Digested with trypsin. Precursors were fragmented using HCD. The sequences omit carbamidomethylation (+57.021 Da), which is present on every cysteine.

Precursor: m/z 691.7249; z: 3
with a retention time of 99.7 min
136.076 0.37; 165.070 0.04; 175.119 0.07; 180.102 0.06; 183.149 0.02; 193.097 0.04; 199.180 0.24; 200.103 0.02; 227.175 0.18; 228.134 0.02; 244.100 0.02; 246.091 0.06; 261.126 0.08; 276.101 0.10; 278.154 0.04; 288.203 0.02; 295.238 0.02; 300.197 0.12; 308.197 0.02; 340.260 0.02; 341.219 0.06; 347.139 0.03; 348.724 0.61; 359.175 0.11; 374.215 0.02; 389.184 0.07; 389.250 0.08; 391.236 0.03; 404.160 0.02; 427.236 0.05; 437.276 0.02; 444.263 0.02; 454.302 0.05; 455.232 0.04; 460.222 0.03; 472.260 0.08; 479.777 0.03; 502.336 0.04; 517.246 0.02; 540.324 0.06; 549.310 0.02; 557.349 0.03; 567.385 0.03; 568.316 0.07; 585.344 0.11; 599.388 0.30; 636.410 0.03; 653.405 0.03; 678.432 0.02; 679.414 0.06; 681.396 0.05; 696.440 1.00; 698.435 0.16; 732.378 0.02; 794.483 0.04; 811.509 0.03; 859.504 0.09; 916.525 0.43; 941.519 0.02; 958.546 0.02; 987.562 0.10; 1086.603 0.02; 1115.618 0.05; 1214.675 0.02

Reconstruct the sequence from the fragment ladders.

Precursor neutral mass is 2072.153 Da (m/z 691.7249, charge state 3+).

y series read C-terminus first; origin at water plus a proton (19.018):
y1 175.119: +156.101 = R
y2 288.203: +113.084 = L/I
y3 389.250: +101.047 = T
y4 502.336: +113.086 = L/I
y5 599.388: +97.052 = P
y6 696.440: +97.052 = P
y7 859.504: +163.064 = Y
y8 916.525: +57.021 = G
y9 987.562: +71.037 = A
y10 1115.618: +128.056 = Q
Final y -> MH+: 957.54 = a gap (residues unknown)

b ladder as read from the N-terminus, with a proton (1.007) as the base:
b2 227.175: +226.168 = a gap consistent with L/I + L/I
b4 472.260: +245.085 = possibly M + N
b5 585.344: +113.084 = L/I
b7 811.509: +226.165 = a gap consistent with L/I + L/I
b8 958.546: +147.037 = M(+15.99)
b9 1086.603: +128.057 = Q

Putting the steps together: (226.168 Da)(245.085 Da)L(226.165 Da)M[Oxidation]QAGYPPLTLR. This is not a full sequence. L = Leu or Ile.

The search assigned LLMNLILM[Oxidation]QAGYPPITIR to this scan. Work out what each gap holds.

226.168 = LL (calculated 226.168)
245.085 = MN (calculated 245.083)
226.165 = IL (calculated 226.168)
Total: 2072.153 Da calculated, 2072.153 Da from the precursor.

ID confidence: high
Fragment assignments:
136.076,imm(Y)
175.119,y1
199.180,a2
200.103,internal QA
227.175,b2
228.134,internal NL
246.091,internal MN
261.126,internal LM[Oxidation]
276.101,internal M[Oxidation]Q
288.203,y2
300.197,y5++
308.197,internal PPI
340.260,internal LIL
341.219,internal NLI
347.139,internal M[Oxidation]QA
348.724,y6++
359.175,internal LMN
389.184,internal LM[Oxidation]Q
389.250,y3
404.160,internal M[Oxidation]QAG
444.263,a4
454.302,internal NLIL
455.232,b4-NH3
460.222,internal LM[Oxidation]QA
472.260,b4
502.336,y4
549.310,y10-H2O++
557.349,a5
568.316,b5-NH3
585.344,b5
599.388,y5
678.432,y6-H2O
679.414,y6-NH3
681.396,b6-NH3
696.440,y6
794.483,b7-NH3
811.509,b7
859.504,y7
916.525,y8
941.519,b8-NH3
958.546,b8
987.562,y9
1086.603,b9
1115.618,y10